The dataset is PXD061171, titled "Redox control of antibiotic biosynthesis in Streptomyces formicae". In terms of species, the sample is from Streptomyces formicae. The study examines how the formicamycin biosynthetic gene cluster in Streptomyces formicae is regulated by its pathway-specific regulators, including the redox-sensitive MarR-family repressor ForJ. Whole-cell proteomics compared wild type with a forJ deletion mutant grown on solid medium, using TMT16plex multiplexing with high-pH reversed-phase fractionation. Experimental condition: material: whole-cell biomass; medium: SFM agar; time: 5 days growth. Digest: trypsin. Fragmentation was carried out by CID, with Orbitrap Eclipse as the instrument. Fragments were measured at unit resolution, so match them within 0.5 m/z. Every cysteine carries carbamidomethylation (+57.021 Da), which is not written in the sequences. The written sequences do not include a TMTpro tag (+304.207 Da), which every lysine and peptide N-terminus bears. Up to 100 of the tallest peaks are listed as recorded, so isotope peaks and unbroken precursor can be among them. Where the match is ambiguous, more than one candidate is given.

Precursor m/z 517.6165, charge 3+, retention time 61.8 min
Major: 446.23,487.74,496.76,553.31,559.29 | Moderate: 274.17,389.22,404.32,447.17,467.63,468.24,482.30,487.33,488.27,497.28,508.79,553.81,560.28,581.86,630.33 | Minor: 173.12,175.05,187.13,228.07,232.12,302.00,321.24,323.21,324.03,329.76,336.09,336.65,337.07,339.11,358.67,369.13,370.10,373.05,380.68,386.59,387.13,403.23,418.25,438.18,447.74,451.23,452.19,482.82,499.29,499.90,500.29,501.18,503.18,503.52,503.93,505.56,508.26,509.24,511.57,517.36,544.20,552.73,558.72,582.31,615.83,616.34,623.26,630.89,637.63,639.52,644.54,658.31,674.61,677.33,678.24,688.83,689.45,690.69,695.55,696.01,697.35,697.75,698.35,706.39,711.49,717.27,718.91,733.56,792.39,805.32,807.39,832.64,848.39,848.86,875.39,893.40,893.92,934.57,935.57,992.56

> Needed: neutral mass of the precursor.
1549.828 Da. Working: subtract the proton mass 1.00728 from the m/z, then multiply by 3.

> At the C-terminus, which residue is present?
R (arginine).

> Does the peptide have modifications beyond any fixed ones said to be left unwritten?
No, nothing to report.

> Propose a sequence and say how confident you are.
TAAEDTVLGDVR
Conf.: 99%
Next best: none close

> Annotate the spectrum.
274.17 [y2]; 389.22 [y3]; 446.23 [y4]; 559.29 [y5]; 658.31 [y6]; 496.76 [b7 2+]; 553.31 [b8 2+]; 581.86 [b9 2+]; 688.83 [b11 2+]; 487.74 [b7-H2O 2+]; 630.33 [b10-H2O 2+]; 560.28 [y5 isotope]

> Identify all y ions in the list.
y2, y3, y4, y5 and y6.

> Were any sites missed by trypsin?
It has none.